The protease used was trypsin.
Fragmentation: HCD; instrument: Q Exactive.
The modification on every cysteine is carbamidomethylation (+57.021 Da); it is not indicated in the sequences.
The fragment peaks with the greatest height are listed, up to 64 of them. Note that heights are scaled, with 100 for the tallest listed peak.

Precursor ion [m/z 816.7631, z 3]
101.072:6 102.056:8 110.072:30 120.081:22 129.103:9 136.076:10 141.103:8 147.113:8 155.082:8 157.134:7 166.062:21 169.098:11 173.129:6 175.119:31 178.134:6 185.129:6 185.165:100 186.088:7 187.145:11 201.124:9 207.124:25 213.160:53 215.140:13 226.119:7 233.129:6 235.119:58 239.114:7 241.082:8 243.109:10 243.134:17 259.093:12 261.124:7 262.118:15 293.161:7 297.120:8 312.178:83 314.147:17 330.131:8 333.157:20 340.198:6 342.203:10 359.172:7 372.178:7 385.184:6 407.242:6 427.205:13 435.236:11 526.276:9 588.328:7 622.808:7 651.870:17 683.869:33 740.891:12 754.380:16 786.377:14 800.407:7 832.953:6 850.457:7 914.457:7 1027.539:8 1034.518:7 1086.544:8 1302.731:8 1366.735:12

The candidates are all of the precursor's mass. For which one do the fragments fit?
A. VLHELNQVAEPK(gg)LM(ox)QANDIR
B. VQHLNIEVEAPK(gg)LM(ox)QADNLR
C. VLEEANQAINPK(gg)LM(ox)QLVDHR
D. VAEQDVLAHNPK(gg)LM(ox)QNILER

Answer: C
How many b and y ions match? 2 for A, 1 for B, 12 for C and 1 for D.

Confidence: 99%
Peak assignments:
imm. Q	101.072
imm. E	102.056
imm. H	110.072
internal AI-CO	157.134
y1+	175.119
internal AI	185.129
a2+	185.165
internal AN	186.088
b2+	213.160
internal LE-CO	215.140
internal EE-H2O	241.082
internal NQ	243.109
internal LE	243.134
internal EE	259.093
y2+	312.178
internal ANQ	314.147
internal EEA	330.131
internal PK(gg)	340.198
b3+	342.203
internal LEE	372.178
internal ANQA	385.184
y3+	427.205
y4+	526.276
y10-CH4SO++	651.870
y10++	683.869
y11++	740.891
y13++	832.953
y7-CH4SO+	850.457
y7+	914.457
y8+	1027.539
y10-CH4SO+	1302.731
y10+	1366.735